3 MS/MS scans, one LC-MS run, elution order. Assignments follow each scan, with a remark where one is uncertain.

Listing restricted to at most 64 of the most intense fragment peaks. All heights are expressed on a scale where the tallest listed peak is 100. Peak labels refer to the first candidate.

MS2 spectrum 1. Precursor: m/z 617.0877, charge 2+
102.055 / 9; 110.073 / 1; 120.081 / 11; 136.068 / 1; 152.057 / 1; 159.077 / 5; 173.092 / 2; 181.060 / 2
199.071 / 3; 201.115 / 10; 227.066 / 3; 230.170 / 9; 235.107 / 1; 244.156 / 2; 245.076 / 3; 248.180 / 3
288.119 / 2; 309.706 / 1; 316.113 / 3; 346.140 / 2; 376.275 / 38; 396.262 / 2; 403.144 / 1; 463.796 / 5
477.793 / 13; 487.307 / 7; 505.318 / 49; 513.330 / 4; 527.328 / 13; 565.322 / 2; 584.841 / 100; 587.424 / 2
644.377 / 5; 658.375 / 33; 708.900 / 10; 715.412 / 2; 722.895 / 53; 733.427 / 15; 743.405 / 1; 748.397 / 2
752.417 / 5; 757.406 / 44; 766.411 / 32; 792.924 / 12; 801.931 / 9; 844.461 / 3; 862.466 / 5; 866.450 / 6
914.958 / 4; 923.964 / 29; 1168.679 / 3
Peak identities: none
Candidate peptides: not identified
Neutral mass: 1232.161 Da

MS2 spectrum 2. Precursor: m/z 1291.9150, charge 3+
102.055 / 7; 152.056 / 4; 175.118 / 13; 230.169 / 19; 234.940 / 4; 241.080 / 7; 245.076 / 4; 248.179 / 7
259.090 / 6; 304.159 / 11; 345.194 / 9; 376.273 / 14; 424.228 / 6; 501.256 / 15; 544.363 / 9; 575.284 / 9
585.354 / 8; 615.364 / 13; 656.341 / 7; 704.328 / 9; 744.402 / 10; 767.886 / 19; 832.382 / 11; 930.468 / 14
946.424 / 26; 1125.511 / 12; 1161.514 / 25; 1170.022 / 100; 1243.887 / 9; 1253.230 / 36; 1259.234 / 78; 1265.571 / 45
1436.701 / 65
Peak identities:
m/z 175.118: y1
m/z 304.159: y2
m/z 1125.511: y9
m/z 1436.701: y12
m/z 345.194: b1
m/z 575.284: b3
m/z 704.328: b4
m/z 832.382: b5
m/z 946.424: b6
m/z 930.468: y16-H3PO4 2+
m/z 241.080: internal-EE-H2O
m/z 245.076: internal-ED
m/z 259.090: internal-EE
m/z 102.055: imm E
m/z 230.169: whole tag
Candidate peptides: {"(tmt)-DTEEQNPETVNWEDRPST(ph)PTILGYEVMEER": "70%", "(tmt)-DTEEQNPETVNWEDRPS(ph)TPTILGYEVMEER": "20%"}
The doubt is over which residue is modified.
Protein: Sorting nexin-16 (SNX16, P57768); Position in protein: 92-121; Neutral mass: 3872.723 Da

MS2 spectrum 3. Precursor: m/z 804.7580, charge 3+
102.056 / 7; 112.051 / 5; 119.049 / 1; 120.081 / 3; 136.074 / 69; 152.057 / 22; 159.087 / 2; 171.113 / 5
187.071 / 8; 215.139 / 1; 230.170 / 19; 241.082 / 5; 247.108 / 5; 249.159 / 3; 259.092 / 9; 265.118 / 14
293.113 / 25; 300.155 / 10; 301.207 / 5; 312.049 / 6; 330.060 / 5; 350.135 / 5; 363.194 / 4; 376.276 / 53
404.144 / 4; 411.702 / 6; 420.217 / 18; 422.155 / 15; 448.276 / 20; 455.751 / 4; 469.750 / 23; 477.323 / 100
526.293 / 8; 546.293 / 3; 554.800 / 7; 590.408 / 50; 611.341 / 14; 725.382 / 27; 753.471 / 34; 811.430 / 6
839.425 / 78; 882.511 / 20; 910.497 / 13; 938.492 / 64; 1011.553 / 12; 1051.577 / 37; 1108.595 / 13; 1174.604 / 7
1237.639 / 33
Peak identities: none
Candidate peptides: no reliable match
Neutral mass: 2411.252 Da

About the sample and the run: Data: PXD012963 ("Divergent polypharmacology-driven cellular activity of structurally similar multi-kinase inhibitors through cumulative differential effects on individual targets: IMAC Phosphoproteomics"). The sample was taken from Homo sapiens. The study compares two structurally related multi-kinase inhibitors, foretinib and cabozantinib, in lung cancer cells to explain their different anticancer activity. This dataset holds IMAC phosphoproteomics of H1155 cells treated with either drug or DMSO in duplicate, with all six samples combined in one TMT 6-plex pool and split into fractions. Experimental condition: strain: NCI-H1155; material: cells; health: lung cancer cell line; dose: 1 µM; time: 3 h; extract: IMAC phosphopeptide enrichment; tmt channels: DMSO vehicle, foretinib, cabozantinib (duplicates each). The protease here was trypsin. Acquisition instrument: Q Exactive.